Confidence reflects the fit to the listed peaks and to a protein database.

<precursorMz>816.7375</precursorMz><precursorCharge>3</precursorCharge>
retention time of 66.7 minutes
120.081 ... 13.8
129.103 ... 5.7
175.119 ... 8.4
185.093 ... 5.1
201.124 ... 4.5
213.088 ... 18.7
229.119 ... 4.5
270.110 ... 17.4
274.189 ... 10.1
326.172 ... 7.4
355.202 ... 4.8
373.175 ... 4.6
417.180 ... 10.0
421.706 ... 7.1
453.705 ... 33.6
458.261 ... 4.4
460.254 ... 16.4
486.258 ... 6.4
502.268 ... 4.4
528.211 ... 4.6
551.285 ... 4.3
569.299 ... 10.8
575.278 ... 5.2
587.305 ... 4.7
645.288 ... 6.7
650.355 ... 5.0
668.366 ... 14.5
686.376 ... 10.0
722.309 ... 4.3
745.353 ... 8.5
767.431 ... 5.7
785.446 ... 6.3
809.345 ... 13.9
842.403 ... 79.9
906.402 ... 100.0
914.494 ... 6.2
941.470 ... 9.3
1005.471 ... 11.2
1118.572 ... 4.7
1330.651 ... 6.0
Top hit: LGSEVTVVEFGPDIVPSM[Oxidation]DGEVR
Confidence: 0.99
PTMs: oxidation on M18; Mass error: +0.7 ppm; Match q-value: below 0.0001; Order not fixed by the main ion series: L1-V5, F10-G11, P12-D13, G20-E21
What each peak is:
* 906.40 = y8
* 842.40 = y8-CH4SO
* 453.71 = y8 2+
* 213.09 = internal PD
* 270.11 = internal GPD
* 460.25 = y4
* 668.37 = b7-H2O
* 809.35 = y7
* 120.08 = imm F
* 1005.47 = y9
* 569.30 = b6-H2O
* 274.19 = y2
* 417.18 = internal FGPD
* 686.38 = b7
* 941.47 = y9-CH4SO
* 745.35 = y7-CH4SO
* 175.12 = y1
* 326.17 = internal PDI
* 421.71 = y8-CH4SO 2+
* 486.26 = b5
* 785.45 = b8
* 914.49 = b9
* 1330.65 = b13
* 767.43 = b8-H2O
* 575.28 = y5
* 185.09 = internal PS
* 587.31 = b6
* 1118.57 = b11
* 373.18 = internal GSEV
* 229.12 = internal EV
* 201.12 = internal VT
* 458.26 = a5
* 722.31 = y6

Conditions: The enzyme used for digestion was trypsin. Method used for fragmentation: HCD.